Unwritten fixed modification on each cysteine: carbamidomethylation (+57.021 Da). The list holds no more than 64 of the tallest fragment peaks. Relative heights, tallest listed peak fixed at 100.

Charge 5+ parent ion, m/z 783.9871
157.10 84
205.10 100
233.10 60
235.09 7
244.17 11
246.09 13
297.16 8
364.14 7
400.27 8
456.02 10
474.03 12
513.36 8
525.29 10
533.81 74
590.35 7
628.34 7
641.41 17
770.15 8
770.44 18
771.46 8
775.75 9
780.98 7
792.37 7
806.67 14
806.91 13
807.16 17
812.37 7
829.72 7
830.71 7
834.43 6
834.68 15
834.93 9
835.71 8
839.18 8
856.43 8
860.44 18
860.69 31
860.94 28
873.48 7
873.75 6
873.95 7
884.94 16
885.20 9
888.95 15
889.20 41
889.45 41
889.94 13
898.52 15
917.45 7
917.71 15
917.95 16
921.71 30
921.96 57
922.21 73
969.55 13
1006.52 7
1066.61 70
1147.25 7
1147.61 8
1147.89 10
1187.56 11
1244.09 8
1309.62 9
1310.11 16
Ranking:
#1 TMMNSQFSGHLQNDTLVEHHEQTALPAQEQLRPK - 0.90
Modifications: none | Chemical formula: C166H263N51O55S2 | Theoretical neutral mass: 3914.8792 Da | Precursor error: +5.1 ppm | Intensity explained: 36% | Source protein: Nuclear receptor subfamily 1 group D member 2 (NR1D2, Q14995) | Protein positions: 197-230 | Organism: Homo sapiens | Order not shown by the fragments: T1-M2, N4-D14, T15-V17, H20-A24, Q28-E29, P33-K34
Assignments:
157.10 84 n/a
205.10 100 a2
233.10 60 b2
235.09 7 n/a
244.17 11 y2
246.09 13 n/a
297.16 8 PAQ internal
364.14 7 b3
400.27 8 y3
456.02 10 n/a
474.03 12 n/a
513.36 8 y4
525.29 10 y9-17^2+
533.81 74 y9^2+
590.35 7 y10^2+
628.34 7 y16^3+
641.41 17 y5
770.15 8 n/a
770.44 18 n/a
771.46 8 n/a
775.75 9 y20^3+
780.98 7 n/a
792.37 7 n/a
806.67 14 n/a
806.91 13 n/a
807.16 17 n/a
812.37 7 n/a
829.72 7 n/a
830.71 7 n/a
834.43 6 n/a
834.68 15 n/a
834.93 9 n/a
835.71 8 n/a
839.18 8 n/a
856.43 8 n/a
860.44 18 n/a
860.69 31 n/a
860.94 28 n/a
873.48 7 y15^2+
873.75 6 n/a
873.95 7 n/a
884.94 16 n/a
885.20 9 n/a
888.95 15 n/a
889.20 41 n/a
889.45 41 n/a
889.94 13 n/a
898.52 15 y7
917.45 7 n/a
917.71 15 n/a
917.95 16 n/a
921.71 30 n/a
921.96 57 n/a
922.21 73 n/a
969.55 13 y8
1006.52 7 y17^2+
1066.61 70 y9
1147.25 7 n/a
1147.61 8 n/a
1147.89 10 n/a
1187.56 11 n/a
1244.09 8 n/a
1309.62 9 n/a
1310.11 16 n/a

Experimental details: Taxon: Homo sapiens. Digested with trypsin. MS2 fragmentation method: HCD.